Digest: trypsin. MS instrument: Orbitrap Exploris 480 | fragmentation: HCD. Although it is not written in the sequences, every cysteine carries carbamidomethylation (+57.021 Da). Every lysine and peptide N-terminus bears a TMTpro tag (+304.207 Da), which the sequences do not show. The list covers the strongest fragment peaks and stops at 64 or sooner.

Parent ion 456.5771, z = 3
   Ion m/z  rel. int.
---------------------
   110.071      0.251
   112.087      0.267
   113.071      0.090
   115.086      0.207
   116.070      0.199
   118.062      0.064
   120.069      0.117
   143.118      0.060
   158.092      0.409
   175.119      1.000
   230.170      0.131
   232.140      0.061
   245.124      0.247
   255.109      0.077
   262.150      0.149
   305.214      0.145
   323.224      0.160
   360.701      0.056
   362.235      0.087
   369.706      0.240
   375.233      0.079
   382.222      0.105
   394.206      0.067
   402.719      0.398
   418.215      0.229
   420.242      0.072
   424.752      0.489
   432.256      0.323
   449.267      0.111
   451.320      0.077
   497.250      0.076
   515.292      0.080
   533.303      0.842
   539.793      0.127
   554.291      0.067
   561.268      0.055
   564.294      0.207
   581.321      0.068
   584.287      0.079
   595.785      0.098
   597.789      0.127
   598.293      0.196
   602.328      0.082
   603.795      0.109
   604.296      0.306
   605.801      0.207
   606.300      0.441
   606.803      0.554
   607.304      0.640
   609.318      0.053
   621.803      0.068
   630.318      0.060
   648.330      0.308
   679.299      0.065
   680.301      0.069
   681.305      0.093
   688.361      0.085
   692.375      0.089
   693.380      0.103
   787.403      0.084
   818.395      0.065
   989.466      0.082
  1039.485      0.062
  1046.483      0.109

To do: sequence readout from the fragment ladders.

The 3+ precursor at m/z 456.5771 corresponds to a neutral mass of 1366.709 Da.

We read the y series from the C-terminus, starting from water plus a proton (19.018):
y1 175.119: +156.101 = R
y2 262.150: +87.031 = S
y3 375.233: +113.083 = L/I
y4 432.256: +57.023 = G
y5 533.303: +101.047 = T
y6 648.330: +115.027 = perhaps D
End of the y ladder to MH+: 719.39 = residues left unassigned

Starting from a proton (1.007), the b series reads from the N-terminus:
b1 362.235: +361.228 = G with the terminal +304.21
b2 449.267: +87.032 = S
b3 564.294: +115.027 = D

Joining the ladders at b 564.294 and y 648.330: 156.10 = R

From these steps alone: GSDR(115.027 Da)TGLSR. Each L may be isoleucine.

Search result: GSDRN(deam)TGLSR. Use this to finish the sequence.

N(deam) accounts for the 115.027 gap (calc. 115.027).
Total: 1366.713 Da calculated, 1366.709 Da from the precursor.

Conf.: secure
Peak assignments:
ion	m/z
y1	175.119
y2	262.150
y3	375.233
y4	432.256
y5	533.303
y6	648.330
y7^2	402.719
b1	362.235
b2	449.267
b3	564.294
b4^2	360.701
b5^2	418.215
b7^2	497.250
y1-NH3	158.092
y2-NH3	245.124
y5-H2O	515.292
y6-H2O	630.318
y7-NH3	787.403
y7-NH3^2	394.206
y9-NH3	989.466
b5-NH3	818.395
immonium R-NH3	112.087
intact tag	305.214